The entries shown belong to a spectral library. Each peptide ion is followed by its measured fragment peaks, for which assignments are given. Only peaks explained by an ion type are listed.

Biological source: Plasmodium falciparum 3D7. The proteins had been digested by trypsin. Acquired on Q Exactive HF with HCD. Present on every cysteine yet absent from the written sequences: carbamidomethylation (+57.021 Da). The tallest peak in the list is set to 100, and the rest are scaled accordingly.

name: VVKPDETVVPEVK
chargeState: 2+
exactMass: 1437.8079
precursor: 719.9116
masses: [102.055, 129.102, 130.087, 147.113, 171.149, 199.144, 228.170, 246.181, 326.171, 342.128, 443.177, 470.223, 472.277, 542.246, 556.792, 571.347, 611.837, 612.330, 620.843, 641.315, 751.406, 769.410, 771.462, 900.504, 1112.582, 1193.647, 1240.674]
heights: [1, 100, 5, 9, 15, 4, 8, 16, 6, 7, 5, 2, 41, 12, 4, 8, 1, 3, 9, 10, 1, 9, 3, 3, 26, 2, 2]
annotation: ["imm. E", "y1-18", "y1-17", "y1", "a2", "b2", "y2-18", "y2", "b6-17(2+)", "int PDE", "int PDET", "int KPDE", "y4", "int PDETV", "y10(2+)", "y5", "y11-18(2+)", "y11-17(2+)", "y11(2+)", "int PDETVV", "b7-18", "b7", "y7", "y8", "y10", "b11", "y11"]
Probability correct: 99%

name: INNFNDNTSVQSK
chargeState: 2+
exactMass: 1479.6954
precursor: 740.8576
masses: [120.081, 129.103, 130.086, 147.113, 159.113, 169.098, 187.107, 198.088, 200.139, 201.099, 211.108, 216.098, 216.135, 228.135, 229.093, 230.076, 234.123, 234.145, 262.119, 315.167, 325.153, 342.178, 344.194, 345.176, 362.204, 376.162, 445.167, 461.272, 489.241, 548.308, 649.349, 745.381, 746.376, 763.397, 861.404, 878.426, 975.434, 992.463, 1139.528, 1253.559]
heights: [60, 51, 20, 34, 7, 7, 8, 7, 20, 6, 41, 16, 15, 100, 41, 11, 30, 65, 18, 7, 17, 52, 37, 51, 70, 20, 9, 36, 10, 43, 36, 6, 8, 30, 10, 29, 21, 60, 25, 15]
annotation: ["imm. F", "y1-18", "y1-17", "y1", "int SV-28", "int SV-18", "int SV", "int NT-18", "a2", "int NN-28", "b2-17", "int NT", "y2-18", "b2", "int NN", "int ND", "int NF-28", "y2", "int NF", "int SVQ", "b3-17", "b3", "y3-18", "y3-17", "y3", "int NNF", "int NDNT", "y4", "b4", "y5", "y6", "y7-18", "y7-17", "y7", "y8-17", "y8", "y9-17", "y9", "y10", "y11"]
Probability correct: 99%